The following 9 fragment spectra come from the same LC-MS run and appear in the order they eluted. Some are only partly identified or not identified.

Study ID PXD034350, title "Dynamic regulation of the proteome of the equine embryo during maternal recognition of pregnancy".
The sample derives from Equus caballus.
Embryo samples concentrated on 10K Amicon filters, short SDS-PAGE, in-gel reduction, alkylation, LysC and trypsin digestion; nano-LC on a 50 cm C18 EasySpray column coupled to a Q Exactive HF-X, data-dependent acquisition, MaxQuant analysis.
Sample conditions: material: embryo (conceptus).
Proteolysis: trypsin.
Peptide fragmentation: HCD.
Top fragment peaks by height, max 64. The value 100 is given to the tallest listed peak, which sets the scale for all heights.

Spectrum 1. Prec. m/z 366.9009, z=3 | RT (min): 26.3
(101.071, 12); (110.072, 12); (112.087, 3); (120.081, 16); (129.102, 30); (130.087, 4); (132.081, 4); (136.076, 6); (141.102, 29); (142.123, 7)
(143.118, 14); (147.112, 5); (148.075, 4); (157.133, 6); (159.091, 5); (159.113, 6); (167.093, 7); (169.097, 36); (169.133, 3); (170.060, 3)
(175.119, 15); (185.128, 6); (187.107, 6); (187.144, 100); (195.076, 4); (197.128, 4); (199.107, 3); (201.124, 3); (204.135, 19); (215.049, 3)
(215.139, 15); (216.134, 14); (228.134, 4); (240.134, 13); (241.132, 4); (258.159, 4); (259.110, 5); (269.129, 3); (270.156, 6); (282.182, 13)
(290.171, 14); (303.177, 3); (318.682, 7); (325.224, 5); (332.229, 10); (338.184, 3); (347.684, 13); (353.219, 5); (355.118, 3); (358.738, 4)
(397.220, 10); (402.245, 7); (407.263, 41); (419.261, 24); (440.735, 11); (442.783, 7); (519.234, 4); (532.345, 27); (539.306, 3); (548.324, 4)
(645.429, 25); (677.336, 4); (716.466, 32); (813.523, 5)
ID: TIAPALISK(+57.02)K - 0.70; alternatively TIAPALISKK(+57.02) - 0.05
The fragments leave the site open.
Precursor neutral mass: 1097.681 Da
Peak annotations (best match): y1-H2O = 129.102, y1-NH3 = 130.087, internal AP-CO = 141.102, y1 = 147.112, internal IA-CO = 157.133, internal AP = 169.097, internal IA = 185.128, a2 = 187.144, b2-H2O = 197.128, internal IS = 201.124, b2 = 215.139, internal APA = 240.134, internal IAP = 282.182, y2 = 332.229, internal IAPA = 353.219, y6^2+ = 358.738, y7^2+ = 407.263, y3 = 419.261, y8^2+ = 442.783, y4 = 532.345, y5 = 645.429, y6 = 716.466, y7 = 813.523

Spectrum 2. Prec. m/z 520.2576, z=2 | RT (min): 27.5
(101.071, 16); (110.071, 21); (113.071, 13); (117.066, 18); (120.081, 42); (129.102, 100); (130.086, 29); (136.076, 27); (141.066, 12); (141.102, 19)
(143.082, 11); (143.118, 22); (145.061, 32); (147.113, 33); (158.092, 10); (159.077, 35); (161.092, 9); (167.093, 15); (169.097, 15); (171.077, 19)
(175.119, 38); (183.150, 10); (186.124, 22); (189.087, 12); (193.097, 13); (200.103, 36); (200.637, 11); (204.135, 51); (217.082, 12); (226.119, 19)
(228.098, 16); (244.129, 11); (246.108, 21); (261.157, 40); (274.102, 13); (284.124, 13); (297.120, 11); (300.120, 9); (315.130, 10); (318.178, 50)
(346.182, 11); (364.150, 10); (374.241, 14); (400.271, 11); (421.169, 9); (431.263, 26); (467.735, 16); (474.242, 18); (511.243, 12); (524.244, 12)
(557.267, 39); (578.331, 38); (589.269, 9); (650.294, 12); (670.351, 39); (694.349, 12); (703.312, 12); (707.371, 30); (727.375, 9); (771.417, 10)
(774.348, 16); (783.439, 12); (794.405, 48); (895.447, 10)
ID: SGTSE(+57.02)FLNK - 0.25
Precursor neutral mass: 1038.501 Da
Peak annotations: a2 = 117.066, immonium F = 120.081, y1-H2O = 129.102, y1-NH3 = 130.086, b2 = 145.061, y1 = 147.113, b3-H2O = 228.098, y2-NH3 = 244.129, b3 = 246.108, y2 = 261.157, b4-H2O = 315.130, y3 = 374.241, internal SE(+57.02)F = 421.169, y8-H2O^2+ = 467.735, y5 = 707.371, y6 = 794.405, y7 = 895.447

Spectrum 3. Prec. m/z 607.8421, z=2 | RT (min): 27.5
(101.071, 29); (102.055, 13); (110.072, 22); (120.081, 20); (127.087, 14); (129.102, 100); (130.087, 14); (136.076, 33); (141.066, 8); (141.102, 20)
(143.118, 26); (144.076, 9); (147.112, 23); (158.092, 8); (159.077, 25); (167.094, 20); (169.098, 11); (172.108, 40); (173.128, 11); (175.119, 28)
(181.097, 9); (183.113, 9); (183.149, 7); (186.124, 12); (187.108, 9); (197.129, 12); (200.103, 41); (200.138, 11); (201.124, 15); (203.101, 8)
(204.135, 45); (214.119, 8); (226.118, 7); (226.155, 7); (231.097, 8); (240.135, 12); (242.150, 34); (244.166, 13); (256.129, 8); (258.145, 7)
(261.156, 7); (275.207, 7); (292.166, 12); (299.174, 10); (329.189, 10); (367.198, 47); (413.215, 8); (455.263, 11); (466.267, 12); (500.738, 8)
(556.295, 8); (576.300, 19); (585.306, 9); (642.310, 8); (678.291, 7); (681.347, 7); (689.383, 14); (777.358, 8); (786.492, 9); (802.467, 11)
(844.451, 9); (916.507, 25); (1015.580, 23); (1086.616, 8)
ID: (+57.02)-AAVNLLGDEKK - 0.85
Precursor neutral mass: 1213.670 Da
Peak annotations: a1 = 101.071, immonium E = 102.055, y1-H2O = 129.102, y1-NH3 = 130.087, y1 = 147.112, a2 = 172.108, b2 = 200.103, y2 = 275.207, b3 = 299.174, b4 = 413.215, y5 = 576.300, y6 = 689.383, y7 = 802.467, y8 = 916.507, y9 = 1015.580, y10 = 1086.616

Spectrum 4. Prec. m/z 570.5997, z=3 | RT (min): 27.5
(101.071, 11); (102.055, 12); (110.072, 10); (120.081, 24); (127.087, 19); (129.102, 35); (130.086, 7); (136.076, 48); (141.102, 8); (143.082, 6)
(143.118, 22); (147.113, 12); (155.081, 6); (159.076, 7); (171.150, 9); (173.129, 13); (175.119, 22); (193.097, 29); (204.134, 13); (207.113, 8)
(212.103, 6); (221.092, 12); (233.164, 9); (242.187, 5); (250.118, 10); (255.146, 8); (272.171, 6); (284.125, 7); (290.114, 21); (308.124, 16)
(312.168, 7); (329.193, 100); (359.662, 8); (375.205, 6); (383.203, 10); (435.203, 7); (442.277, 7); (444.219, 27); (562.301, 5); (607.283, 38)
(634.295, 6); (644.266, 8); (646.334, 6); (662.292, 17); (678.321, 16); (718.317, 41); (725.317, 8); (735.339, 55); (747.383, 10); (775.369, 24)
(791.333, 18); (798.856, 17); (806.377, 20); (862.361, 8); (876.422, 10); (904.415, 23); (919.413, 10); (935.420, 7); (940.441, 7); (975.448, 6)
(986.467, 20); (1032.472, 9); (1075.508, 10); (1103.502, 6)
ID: IFRD(+57.02)GEEAGAYDGPR - 0.60; alternatively IFRDGE(+57.02)EAGAYDGPR - 0.10
The fragments leave the site open.
Precursor neutral mass: 1708.777 Da
Peak annotations (best match): immonium E = 102.055, immonium F = 120.081, internal GP-CO = 127.087, immonium Y = 136.076, internal GP = 155.081, y1 = 175.119, a2 = 233.164, y2-NH3 = 255.146, y2 = 272.171, y3-NH3 = 312.168, y3 = 329.193, y7-NH3^2+ = 359.662, y4 = 444.219, y5 = 607.283, b5 = 646.334, y6 = 678.321, y7-NH3 = 718.317, y13^2+ = 725.317, y7 = 735.339, a6 = 747.383, b6 = 775.369, y14^2+ = 798.856, y8 = 806.377, a7 = 876.422, b7 = 904.415, y9 = 935.420, b8 = 975.448, b9 = 1032.472, a10 = 1075.508, b10 = 1103.502

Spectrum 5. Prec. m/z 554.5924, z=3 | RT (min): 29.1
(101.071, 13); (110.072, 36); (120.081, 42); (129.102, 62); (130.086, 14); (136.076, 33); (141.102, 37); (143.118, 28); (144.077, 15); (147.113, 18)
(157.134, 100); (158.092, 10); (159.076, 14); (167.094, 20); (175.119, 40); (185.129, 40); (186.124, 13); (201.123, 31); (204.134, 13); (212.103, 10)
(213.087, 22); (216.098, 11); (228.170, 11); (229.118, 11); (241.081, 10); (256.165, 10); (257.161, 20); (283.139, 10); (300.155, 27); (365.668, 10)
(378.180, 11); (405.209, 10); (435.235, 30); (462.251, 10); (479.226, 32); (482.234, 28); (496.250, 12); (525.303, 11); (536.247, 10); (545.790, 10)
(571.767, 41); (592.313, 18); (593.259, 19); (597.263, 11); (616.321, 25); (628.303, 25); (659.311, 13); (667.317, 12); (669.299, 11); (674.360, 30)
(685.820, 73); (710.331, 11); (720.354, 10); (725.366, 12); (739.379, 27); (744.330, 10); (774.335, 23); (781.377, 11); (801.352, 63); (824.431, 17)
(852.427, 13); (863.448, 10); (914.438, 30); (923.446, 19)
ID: unassigned
Precursor neutral mass: 1660.755 Da

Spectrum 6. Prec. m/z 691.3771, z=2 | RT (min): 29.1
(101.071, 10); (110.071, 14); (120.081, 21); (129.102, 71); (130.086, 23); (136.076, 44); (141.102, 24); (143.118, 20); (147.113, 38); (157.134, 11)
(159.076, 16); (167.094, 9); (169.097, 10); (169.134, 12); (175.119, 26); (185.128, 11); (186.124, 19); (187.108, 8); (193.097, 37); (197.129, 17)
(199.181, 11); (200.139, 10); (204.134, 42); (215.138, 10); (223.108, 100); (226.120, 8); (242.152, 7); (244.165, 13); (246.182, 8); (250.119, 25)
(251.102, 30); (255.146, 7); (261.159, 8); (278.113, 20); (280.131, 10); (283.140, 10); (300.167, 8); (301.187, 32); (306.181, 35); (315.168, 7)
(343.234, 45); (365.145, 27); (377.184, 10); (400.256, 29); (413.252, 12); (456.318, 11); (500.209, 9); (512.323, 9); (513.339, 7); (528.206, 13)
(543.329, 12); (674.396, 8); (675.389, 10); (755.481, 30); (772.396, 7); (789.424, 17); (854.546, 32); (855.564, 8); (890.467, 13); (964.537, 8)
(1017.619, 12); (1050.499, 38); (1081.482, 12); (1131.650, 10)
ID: SYNYVNK(+57.02)LPVK - 0.70
Precursor neutral mass: 1380.740 Da
Peak annotations: y1-H2O = 129.102, y1-NH3 = 130.086, immonium Y = 136.076, y1 = 147.113, a2 = 223.108, y2 = 246.182, b2 = 251.102, y3 = 343.234, b3 = 365.145, internal NYV = 377.184, internal NK(+57.02)L = 413.252, y4 = 456.318, internal VNK(+57.02)L = 512.323, b4 = 528.206, y6 = 755.481, y7 = 854.546, y8 = 1017.619, y9 = 1131.650

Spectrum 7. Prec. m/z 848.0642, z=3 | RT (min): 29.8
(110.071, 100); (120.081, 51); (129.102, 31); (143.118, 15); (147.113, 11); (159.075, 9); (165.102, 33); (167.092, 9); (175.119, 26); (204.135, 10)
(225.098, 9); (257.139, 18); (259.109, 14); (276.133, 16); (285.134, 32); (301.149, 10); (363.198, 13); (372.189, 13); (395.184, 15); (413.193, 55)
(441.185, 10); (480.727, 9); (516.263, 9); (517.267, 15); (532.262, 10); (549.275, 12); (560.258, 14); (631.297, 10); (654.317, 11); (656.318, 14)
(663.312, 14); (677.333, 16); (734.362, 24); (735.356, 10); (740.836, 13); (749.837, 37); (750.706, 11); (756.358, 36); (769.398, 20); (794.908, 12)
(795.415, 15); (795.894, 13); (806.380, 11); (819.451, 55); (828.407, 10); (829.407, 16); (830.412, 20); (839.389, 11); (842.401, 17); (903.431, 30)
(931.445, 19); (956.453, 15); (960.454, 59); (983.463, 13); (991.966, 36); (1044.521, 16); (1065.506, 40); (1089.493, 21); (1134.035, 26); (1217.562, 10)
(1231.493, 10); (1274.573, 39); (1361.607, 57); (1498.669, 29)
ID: FQHFATQAIHSGQEPE(+57.02)QWTSR - 0.70
Precursor neutral mass: 2541.171 Da
Peak annotations: immonium H = 110.071, immonium F = 120.081, y1 = 175.119, internal HS = 225.098, internal HF-CO = 257.139, b2-NH3 = 259.109, b2 = 276.133, internal HF = 285.134, internal ATQ = 301.149, y3 = 363.198, internal ATQA = 372.189, b3-H2O = 395.184, b3 = 413.193, y7^2+ = 480.727, y4-NH3 = 532.262, y4 = 549.275, b4 = 560.258, b5 = 631.297, b12-H2O^2+ = 654.317, b12^2+ = 663.312, y5 = 677.333, y12-H2O^2+ = 740.836, y12^2+ = 749.837, y19^3+ = 756.358, y13^2+ = 806.380, precursor-NH3^3+ = 842.401, b8 = 931.445, y16^2+ = 956.453, y7 = 960.454, y17-NH3^2+ = 983.463, y17^2+ = 991.966, b9 = 1044.521, y18^2+ = 1065.506, y8 = 1089.493, y19^2+ = 1134.035, y9 = 1217.562, y10 = 1274.573, y11 = 1361.607, y12 = 1498.669

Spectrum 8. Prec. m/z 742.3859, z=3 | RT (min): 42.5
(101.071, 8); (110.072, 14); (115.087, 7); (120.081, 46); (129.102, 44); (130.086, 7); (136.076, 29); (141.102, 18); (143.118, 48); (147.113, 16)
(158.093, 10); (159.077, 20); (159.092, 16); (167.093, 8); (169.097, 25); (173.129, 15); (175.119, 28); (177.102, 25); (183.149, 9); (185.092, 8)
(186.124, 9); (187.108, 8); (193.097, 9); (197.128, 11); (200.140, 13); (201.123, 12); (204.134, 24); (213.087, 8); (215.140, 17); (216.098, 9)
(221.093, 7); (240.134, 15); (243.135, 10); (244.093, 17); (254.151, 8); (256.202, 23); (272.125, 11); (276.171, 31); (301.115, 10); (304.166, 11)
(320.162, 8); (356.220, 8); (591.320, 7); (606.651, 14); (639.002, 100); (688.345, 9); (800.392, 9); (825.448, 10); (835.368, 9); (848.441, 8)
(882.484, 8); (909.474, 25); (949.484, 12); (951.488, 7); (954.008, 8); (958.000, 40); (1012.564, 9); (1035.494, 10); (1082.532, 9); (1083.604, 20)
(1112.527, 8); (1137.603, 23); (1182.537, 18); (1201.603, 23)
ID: AAPAPPQDFLD(+57.02)RLSSLDNLK - 0.10; alternatively AAPAPPQDFLDRLSSLD(+57.02)NLK - 0.10; alternatively AAPAPPQD(+57.02)FLDRLSSLDNLK - 0.10
The fragments leave the site open.
Precursor neutral mass: 2224.136 Da
Peak annotations (best match): immonium Q = 101.071, a2 = 115.087, immonium F = 120.081, y1-H2O = 129.102, y1-NH3 = 130.086, y1 = 147.113, b3 = 240.134, y15^2+ = 909.474, y16-NH3^2+ = 949.484, y16^2+ = 958.000

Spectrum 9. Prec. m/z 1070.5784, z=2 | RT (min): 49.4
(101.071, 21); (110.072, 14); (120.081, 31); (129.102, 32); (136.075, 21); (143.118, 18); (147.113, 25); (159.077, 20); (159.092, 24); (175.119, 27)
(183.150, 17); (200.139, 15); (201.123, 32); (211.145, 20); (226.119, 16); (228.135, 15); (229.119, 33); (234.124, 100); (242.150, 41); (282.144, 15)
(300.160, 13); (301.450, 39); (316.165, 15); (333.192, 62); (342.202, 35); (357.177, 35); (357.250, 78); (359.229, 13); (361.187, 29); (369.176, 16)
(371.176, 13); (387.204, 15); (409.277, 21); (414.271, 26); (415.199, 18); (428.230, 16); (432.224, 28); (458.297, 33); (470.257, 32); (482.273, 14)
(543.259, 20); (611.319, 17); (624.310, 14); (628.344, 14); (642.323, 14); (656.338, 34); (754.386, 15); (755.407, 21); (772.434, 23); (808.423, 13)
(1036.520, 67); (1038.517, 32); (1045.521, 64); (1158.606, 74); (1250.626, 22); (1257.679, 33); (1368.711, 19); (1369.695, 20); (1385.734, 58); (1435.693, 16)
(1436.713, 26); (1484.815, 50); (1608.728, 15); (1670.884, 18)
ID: LDLQWVQVLSE(+57.02)GWATPLK - 0.70
Precursor neutral mass: 2139.142 Da
Peak annotations: immonium Q = 101.071, y1-H2O = 129.102, y1 = 147.113, immonium W = 159.092, a2 = 201.123, b2 = 229.119, b3 = 342.202, internal DLQ = 357.177, y3 = 357.250, internal LQW = 428.230, y4 = 458.297, b4 = 470.257, internal DLQW = 543.259, a5 = 628.344, b5 = 656.338, b6 = 755.407, y7 = 772.434, y9 = 1045.521, y10 = 1158.606, y11 = 1257.679, b11 = 1368.711, y12 = 1385.734, y13 = 1484.815, y14 = 1670.884